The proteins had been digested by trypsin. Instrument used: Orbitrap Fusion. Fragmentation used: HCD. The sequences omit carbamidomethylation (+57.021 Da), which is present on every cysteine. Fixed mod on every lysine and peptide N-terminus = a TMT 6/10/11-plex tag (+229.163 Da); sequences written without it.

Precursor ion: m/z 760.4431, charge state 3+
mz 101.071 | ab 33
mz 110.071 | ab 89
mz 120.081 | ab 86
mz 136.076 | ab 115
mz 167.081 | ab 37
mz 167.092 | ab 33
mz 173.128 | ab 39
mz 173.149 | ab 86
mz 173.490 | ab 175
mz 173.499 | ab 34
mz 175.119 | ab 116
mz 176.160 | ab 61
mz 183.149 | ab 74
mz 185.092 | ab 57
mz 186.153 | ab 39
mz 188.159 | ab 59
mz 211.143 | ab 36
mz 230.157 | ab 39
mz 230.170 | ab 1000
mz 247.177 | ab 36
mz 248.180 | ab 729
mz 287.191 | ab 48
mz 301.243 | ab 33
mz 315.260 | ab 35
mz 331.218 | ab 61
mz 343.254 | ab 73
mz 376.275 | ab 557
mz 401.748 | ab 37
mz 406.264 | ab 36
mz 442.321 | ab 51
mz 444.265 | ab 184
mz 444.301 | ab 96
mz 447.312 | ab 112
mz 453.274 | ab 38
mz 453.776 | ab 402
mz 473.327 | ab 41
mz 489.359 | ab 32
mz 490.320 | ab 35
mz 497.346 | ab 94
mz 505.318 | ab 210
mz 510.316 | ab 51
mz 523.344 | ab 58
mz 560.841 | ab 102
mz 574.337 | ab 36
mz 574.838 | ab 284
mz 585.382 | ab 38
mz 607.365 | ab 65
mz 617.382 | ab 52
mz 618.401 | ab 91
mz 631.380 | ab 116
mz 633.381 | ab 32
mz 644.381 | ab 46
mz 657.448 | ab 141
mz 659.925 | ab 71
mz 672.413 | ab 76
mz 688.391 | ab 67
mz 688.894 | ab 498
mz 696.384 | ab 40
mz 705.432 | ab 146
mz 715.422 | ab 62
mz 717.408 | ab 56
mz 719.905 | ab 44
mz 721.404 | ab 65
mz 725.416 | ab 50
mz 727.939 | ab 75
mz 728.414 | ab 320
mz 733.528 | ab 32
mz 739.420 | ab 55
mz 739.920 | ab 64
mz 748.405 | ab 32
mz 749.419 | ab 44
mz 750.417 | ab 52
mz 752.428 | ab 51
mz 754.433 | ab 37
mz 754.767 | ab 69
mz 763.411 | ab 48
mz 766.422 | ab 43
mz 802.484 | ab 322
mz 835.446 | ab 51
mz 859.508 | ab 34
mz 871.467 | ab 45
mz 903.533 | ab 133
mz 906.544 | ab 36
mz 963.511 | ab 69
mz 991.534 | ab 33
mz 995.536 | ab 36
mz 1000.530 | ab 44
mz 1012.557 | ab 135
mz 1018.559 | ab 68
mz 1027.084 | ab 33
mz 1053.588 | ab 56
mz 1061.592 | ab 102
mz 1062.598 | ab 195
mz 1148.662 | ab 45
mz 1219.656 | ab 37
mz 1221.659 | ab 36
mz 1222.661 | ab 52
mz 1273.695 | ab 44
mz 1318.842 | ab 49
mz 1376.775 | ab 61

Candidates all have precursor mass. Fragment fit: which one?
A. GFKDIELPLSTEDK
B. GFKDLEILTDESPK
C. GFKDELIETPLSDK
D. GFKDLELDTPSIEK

GFKDLELDTPSIEK (D).

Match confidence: almost certain
Identified fragments: whole tag 230.170, y1 376.275, b8++ 688.894, b4++ 453.776, y5 802.484, b6++ 574.838, y2 505.318, y4 705.432, y6 903.533, b7++ 631.380, y3 618.401, immonium F 120.081, p-NH3+++ 754.767, y7 1018.559, b9++ isotope 739.920, internal KDLE 715.422, b8 1376.775, b9++ 739.420, b5++ 510.316, b1 287.191, b6 1148.662, y5++ 401.748, p-H2O+++ 754.433, a2 406.264, b4 906.544